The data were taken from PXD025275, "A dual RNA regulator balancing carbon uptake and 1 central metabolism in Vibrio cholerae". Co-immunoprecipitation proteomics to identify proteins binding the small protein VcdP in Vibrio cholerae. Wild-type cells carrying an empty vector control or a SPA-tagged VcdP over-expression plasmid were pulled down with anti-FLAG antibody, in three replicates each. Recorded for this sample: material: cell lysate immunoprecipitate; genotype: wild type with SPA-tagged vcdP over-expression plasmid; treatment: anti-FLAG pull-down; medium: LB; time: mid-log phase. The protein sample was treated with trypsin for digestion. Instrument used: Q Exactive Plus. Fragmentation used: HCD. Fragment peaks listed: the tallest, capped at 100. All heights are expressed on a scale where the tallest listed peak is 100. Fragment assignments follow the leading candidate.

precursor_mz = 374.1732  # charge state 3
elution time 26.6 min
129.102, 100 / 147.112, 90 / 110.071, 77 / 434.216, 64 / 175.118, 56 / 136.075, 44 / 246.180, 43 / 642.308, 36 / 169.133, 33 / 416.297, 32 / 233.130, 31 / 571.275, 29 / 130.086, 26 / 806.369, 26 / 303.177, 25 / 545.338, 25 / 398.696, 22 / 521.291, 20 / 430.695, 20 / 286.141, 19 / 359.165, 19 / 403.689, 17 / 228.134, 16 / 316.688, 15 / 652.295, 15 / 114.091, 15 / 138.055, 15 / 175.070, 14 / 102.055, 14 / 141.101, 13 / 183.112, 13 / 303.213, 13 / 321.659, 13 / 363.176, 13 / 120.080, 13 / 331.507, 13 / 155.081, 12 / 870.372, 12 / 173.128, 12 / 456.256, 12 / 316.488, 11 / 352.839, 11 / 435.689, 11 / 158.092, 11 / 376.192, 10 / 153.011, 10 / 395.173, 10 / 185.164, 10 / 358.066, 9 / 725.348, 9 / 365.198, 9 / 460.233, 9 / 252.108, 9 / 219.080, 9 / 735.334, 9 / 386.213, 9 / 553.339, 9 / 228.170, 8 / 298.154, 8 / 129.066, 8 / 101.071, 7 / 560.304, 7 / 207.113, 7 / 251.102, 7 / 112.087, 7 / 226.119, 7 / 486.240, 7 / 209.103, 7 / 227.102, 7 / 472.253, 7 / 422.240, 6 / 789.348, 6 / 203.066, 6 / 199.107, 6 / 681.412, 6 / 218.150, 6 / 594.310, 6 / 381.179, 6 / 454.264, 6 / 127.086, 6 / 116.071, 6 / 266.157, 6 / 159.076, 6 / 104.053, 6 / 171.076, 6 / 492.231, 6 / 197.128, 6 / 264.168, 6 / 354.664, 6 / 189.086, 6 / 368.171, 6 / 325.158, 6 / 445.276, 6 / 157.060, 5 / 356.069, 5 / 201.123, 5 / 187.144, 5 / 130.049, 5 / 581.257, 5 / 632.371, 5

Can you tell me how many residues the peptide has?
Number of residues: 9.

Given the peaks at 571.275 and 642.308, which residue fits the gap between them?
The match is alanine (A): gap 71.033, residue mass 71.037.

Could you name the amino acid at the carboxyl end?
Residue: arginine (R).

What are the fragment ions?
y1 at 175.12, y2 at 303.18, y3 at 434.22, y4 at 571.28, y4++ at 286.14, y5 at 642.31, y5++ at 321.66, y6 at 789.35, y6++ at 395.17, y7++ at 430.70, y8+++ at 325.16, y1-NH3 at 158.09, y6-CH4SO at 725.35, y6-CH4SO++ at 363.18, y7-CH4SO++ at 398.70, b2-CH4SO at 197.13, a2 at 233.13, precursor-CH4SO+++ at 352.84, precursor-H2O+++ at 368.17, Q immonium at 101.07, M immonium at 104.05, H immonium at 110.07, R-NH3 immonium at 112.09

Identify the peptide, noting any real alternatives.
M[Oxidation]IAM[Oxidation]AHMQR
How sure: secure
Other candidates: -